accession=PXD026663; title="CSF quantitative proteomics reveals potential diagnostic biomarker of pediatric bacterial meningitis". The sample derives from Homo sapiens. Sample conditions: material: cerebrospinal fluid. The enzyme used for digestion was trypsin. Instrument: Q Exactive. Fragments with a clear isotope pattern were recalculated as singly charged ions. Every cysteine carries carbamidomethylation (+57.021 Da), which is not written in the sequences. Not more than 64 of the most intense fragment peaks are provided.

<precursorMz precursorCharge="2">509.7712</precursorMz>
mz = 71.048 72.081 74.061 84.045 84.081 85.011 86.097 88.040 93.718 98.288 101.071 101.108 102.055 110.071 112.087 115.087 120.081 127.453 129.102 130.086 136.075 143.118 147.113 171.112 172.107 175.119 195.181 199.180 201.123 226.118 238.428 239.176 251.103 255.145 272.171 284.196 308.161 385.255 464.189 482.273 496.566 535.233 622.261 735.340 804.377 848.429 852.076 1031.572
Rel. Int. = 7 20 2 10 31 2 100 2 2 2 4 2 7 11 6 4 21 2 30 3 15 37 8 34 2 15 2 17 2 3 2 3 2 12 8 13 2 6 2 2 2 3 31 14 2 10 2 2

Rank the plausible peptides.
AVLISACER
Chance of being right: 99%

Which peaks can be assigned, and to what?
175.119: y1
464.189: y3
535.233: y4
622.261: y5
735.340: y6
848.429: y7
171.112: b2
284.196: b3
143.118: a2
201.123: int IS
72.081: imm(V)
84.045: imm(E-H2O)
86.097: imm(L/I)
102.055: imm(E)
112.087: imm(R-NH3)

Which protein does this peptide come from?
Transmembrane protein 59-like (TMEM59L, Q9UK28), residues 71 to 79.

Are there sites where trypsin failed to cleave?
None were missed.

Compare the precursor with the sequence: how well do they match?
Taking 509.7711 as the calculated m/z, the error equals +0.1 ppm.